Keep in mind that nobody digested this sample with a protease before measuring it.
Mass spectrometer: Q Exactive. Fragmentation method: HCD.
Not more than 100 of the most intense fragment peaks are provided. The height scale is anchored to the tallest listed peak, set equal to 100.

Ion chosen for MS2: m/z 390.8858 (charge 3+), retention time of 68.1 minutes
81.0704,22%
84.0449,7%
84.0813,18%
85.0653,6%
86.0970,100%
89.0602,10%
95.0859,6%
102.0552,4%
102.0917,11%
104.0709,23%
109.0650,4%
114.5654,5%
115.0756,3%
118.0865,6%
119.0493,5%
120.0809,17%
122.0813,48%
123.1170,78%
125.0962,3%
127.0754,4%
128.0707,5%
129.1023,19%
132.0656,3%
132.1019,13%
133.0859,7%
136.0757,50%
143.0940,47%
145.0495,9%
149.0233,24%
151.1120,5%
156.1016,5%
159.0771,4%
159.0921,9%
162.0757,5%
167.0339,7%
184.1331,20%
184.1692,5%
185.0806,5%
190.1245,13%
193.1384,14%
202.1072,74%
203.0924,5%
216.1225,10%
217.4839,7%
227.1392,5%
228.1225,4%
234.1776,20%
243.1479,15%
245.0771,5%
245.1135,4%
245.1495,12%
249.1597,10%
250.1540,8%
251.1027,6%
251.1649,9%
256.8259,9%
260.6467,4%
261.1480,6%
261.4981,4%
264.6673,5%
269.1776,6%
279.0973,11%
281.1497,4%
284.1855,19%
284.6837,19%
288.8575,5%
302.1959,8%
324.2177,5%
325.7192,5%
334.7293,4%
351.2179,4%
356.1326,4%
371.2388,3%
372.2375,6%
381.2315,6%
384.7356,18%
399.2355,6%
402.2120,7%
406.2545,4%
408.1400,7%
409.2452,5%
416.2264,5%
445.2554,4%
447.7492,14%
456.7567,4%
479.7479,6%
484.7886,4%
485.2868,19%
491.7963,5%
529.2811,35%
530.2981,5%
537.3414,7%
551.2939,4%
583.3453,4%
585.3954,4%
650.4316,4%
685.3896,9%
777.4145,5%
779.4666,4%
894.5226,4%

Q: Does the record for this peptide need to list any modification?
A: Modifications to report: none.

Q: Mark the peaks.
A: 84.0449: immonium E-H2O, 84.0813: immonium K-NH3, 86.0970: immonium L/I, 102.0552: immonium E, 118.0865: y1, 136.0757: immonium Y, 249.1597: a2, 269.1776: y4^2, 281.1497: y2, 325.7192: y5^2, 381.2315: y6-H2O^2, 408.1400: internal-YDE, 409.2452: y3, 447.7492: y7^2, 529.2811: y8^2, 537.3414: y4, 650.4316: y5, 779.4666: y6

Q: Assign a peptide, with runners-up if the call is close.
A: {"LYDEIKKYV": "confident"}